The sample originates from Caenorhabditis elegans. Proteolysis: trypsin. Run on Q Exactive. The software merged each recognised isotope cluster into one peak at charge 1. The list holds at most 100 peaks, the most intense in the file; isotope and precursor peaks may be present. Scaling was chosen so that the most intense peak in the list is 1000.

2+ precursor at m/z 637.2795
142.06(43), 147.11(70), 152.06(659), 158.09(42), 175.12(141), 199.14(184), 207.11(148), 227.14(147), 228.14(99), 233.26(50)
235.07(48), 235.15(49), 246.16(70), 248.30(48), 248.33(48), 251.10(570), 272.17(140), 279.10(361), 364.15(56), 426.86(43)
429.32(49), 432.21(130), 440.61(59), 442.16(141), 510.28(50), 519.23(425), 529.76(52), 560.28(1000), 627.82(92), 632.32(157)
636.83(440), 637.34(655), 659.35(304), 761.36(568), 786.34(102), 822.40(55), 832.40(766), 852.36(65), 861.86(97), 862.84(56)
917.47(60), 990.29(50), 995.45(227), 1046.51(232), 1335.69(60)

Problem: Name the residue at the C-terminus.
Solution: Arginine, R.

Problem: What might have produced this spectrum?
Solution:
1) DYYAEISC(cam)PR | confident

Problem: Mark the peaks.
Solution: y(1) 175.12, y(2) 272.17, y(3) 432.21, y(4) 519.23, y(5) 632.32, y(6) 761.36, y(7) 832.40, y(8) 995.45, b(2) 279.10, b(3) 442.16, y(1)-NH3 158.09, a(2) 251.10, int(YAE) 364.15